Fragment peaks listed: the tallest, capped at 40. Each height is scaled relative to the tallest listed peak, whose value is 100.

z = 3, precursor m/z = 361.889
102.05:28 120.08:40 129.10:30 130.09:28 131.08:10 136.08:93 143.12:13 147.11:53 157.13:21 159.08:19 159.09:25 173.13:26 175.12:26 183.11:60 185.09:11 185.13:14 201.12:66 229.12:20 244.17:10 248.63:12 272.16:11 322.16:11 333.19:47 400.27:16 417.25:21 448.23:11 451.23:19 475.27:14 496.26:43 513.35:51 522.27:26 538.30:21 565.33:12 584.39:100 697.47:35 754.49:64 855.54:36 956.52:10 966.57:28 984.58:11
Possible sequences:
1) VETGLALRPK (99%)
Monoisotopic mass: 1082.6448 Da
Matched intensity: 55%
Cleavages seen: 9 of 9
Observed mass: 1082.645 Da
Annotation:
147.11 → y_1
244.17 → y_2
400.27 → y_3
513.35 → y_4
584.39 → y_5
697.47 → y_6
754.49 → y_7
855.54 → y_8
984.58 → y_9
229.12 → b_2
129.10 → y_1-H2O
130.09 → y_1-NH3
966.57 → y_9-H2O
201.12 → a_2
131.08 → int(TG-CO)
157.13 → int(LA-CO)
159.08 → int(TG)
185.13 → int(LA)
272.16 → int(TGL)
102.05 → immonium E

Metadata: Sample organism: Nicotiana benthamiana. Recorded for this sample: material: leaf nuclear fractions and isolated Cajal bodies; extract: fluorescence-activated sorted nuclei and particles, crosslink reversed; method: label-free, Orbitrap Exploris 480, top20 HCD; pooled peak list. The proteins had been digested by trypsin. Processing: isotope clusters collapsed and converted to charge 1; other peaks left as measured.